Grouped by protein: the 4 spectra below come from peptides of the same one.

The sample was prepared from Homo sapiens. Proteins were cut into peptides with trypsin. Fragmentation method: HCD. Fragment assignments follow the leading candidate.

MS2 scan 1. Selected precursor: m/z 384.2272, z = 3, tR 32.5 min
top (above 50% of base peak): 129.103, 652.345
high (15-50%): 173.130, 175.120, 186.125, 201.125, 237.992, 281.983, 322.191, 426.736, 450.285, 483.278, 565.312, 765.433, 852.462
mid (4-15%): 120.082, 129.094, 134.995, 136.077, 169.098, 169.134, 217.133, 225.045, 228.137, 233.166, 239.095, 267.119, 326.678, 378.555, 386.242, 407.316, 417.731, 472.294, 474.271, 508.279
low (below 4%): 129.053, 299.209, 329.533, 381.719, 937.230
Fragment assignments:
175.12 → y1
322.19 → y2
450.29 → y3
565.31 → y4
652.35 → y5
326.68 → y5^2
765.43 → y6
852.46 → y7
426.74 → y7^2
483.28 → y8^2
186.13 → b2
299.21 → b3
386.24 → b4
217.13 → y3-NH3^2
417.73 → y7-H2O^2
474.27 → y8-H2O^2
169.10 → b2-NH3
378.56 → parent-NH3^3
173.13 → int. LS-CO
201.13 → int. LS
120.08 → imm F
Best hit: GKLSLSDKFR
Match confidence: 99%

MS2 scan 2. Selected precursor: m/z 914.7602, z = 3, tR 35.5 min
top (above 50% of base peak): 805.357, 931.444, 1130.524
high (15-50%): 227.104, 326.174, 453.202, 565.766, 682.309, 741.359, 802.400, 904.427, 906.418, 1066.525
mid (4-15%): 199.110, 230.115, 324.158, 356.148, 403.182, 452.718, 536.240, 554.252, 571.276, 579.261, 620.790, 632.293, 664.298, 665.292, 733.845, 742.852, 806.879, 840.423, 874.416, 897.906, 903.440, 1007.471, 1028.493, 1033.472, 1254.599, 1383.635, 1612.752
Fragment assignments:
579.26 → y4
805.36 → y6
403.18 → y6^2
904.43 → y7
452.72 → y7^2
1033.47 → y8
1130.52 → y9
565.77 → y9^2
906.42 → y15^2
632.29 → b6
802.40 → b8
931.44 → b9
1028.49 → b10
1254.60 → b12
1383.64 → b13
742.85 → b14^2
1612.75 → b15
806.88 → b15^2
741.36 → y6-CH4SO
840.42 → y7-CH4SO
1066.53 → y9-CH4SO
620.79 → y10-H2O^2
874.42 → y15-CH4SO^2
897.91 → y15-NH3^2
199.11 → b2-NH3
733.85 → b14-H2O^2
227.10 → int. EP
230.12 → int. TQ
324.16 → int. EPP
326.17 → int. PEV
356.15 → int. PEE
453.20 → int. EPPE
554.25 → int. PPEET
682.31 → int. PPEETQ
Best hit: KSSEEAGLEPPEETQPEVPEEM(ox)QR
Match confidence: 99%

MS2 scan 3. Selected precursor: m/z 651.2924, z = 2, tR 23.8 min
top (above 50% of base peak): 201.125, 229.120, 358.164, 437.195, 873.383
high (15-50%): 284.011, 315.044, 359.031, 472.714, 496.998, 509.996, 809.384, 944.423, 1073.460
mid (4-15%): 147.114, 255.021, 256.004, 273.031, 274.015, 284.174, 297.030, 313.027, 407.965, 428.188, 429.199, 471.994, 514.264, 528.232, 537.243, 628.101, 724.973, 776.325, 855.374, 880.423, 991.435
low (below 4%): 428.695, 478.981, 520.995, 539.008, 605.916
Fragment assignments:
147.11 → y1
284.17 → y2
514.26 → y4
776.33 → y6
873.38 → y7
437.20 → y7^2
944.42 → y8
472.71 → y8^2
1073.46 → y9
229.12 → b2
358.16 → b3
429.20 → b4
809.38 → y7-CH4SO
855.37 → y7-H2O
428.19 → y7-H2O^2
880.42 → y8-CH4SO
528.23 → y9-H2O^2
201.13 → a2
Best hit: DLEAPM(ox)DETHK
Match confidence: 99%

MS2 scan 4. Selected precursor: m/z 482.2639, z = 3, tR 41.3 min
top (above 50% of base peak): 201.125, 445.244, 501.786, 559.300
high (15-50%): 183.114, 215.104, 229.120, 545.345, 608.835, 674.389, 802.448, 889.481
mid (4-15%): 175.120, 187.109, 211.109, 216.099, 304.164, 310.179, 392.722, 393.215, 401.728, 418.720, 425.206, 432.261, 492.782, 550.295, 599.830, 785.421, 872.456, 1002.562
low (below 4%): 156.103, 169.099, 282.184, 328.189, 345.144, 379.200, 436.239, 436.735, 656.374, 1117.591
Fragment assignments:
175.12 → y1
304.16 → y2
432.26 → y3
545.35 → y4
674.39 → y5
802.45 → y6
401.73 → y6^2
889.48 → y7
445.24 → y7^2
1002.56 → y8
501.79 → y8^2
1117.59 → y9
559.30 → y9^2
608.84 → y10^2
229.12 → b2
328.19 → b3
656.37 → y5-H2O
785.42 → y6-NH3
392.72 → y6-H2O^2
393.22 → y6-NH3^2
872.46 → y7-NH3
436.24 → y7-H2O^2
436.74 → y7-NH3^2
492.78 → y8-H2O^2
550.30 → y9-H2O^2
599.83 → y10-H2O^2
211.11 → b2-H2O
310.18 → b3-H2O
425.21 → b4-H2O
201.13 → a2
187.11 → int. VD-CO
215.10 → int. VD
216.10 → int. SQ
345.14 → int. SQE
Best hit: EVVDLSQELKER
Match confidence: 99%

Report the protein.
Sterile alpha motif domain-containing protein 15 (SAMD15, Q9P1V8).

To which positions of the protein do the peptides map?
DLEAPMDETHK (121-131), KSSEEAGLEPPEETQPEVPEEMQR (271-294), GKLSLSDKFR (447-456), EVVDLSQELKER (512-523).

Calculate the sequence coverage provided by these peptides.
covered=57; length=674 residues; coverage=8%